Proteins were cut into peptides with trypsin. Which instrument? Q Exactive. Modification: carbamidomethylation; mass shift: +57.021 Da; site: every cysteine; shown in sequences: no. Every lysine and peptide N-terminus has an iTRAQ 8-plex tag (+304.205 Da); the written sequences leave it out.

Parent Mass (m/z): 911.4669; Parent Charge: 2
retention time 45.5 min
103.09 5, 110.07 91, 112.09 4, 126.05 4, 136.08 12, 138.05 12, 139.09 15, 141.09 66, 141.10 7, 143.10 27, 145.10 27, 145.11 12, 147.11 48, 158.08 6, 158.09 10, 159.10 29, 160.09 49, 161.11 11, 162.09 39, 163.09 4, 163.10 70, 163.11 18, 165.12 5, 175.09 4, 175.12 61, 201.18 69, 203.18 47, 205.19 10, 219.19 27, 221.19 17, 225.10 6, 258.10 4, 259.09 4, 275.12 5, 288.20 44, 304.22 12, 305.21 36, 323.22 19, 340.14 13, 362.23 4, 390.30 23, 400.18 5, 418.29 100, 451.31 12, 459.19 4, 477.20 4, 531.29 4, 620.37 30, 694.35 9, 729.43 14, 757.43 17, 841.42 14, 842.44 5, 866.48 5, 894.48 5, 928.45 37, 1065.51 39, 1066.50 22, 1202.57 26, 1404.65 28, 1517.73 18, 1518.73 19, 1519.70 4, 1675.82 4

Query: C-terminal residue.
Arginine [R].

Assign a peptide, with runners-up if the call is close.
#1 IW[+15.9949]HHSFYNELR (prob. 90%)

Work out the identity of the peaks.
y1 175.12
y2 288.20
y4 531.29
y5 694.35
y6 841.42
y7 928.45
y8 1065.51
y9 1202.57
y10 1404.65
b1 418.29
b2 620.37
b3 757.43
b4 894.48
y1-NH3 158.09
b9-NH3 1517.73
a1 390.30
a3 729.43
internal HS 225.10
internal HH 275.12
internal W[+15.9949]H 340.14
internal W[+15.9949]HH 477.20
immonium H 110.07
immonium R-NH3 112.09
immonium Y 136.08
b9-NH3 isotope 1518.73

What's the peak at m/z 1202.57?
m/z 1202.57 corresponds to y9, i.e. the last 9 residues (HHSFYNELR), charge 1+.

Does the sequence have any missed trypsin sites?
The peptide contains none.